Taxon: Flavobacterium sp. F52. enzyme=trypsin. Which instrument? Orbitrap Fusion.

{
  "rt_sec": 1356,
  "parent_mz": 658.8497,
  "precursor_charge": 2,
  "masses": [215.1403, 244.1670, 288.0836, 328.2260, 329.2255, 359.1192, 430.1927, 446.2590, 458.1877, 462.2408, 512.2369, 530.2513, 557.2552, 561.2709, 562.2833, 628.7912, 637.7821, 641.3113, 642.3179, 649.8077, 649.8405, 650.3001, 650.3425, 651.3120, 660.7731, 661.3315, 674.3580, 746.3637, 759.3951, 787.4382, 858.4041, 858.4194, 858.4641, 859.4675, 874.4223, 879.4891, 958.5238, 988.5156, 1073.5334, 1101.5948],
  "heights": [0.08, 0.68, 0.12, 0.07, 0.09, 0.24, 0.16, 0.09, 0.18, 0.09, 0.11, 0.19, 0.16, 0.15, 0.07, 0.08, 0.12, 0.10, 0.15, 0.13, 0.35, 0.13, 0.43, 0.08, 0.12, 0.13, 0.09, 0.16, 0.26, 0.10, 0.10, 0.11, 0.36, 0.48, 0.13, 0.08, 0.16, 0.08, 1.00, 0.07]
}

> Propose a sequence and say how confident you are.
QRFEIIGNDPK
Estimated probability: 99%

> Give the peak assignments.
| m/z | ion |
|---|---|
| 244.17 | y2 |
| 512.24 | y5-18 |
| 530.25 | y5 |
| 561.27 | b4 |
| 649.84 | precursor-18^2 |
| 650.34 | precursor-17^2 |
| 674.36 | b5 |
| 787.44 | b6 |
| 958.52 | b8 |
| 1073.53 | b9 |

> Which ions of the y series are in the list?
y2 and y5.

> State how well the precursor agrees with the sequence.
Theoretical m/z 658.8515; mass error -2.7 ppm.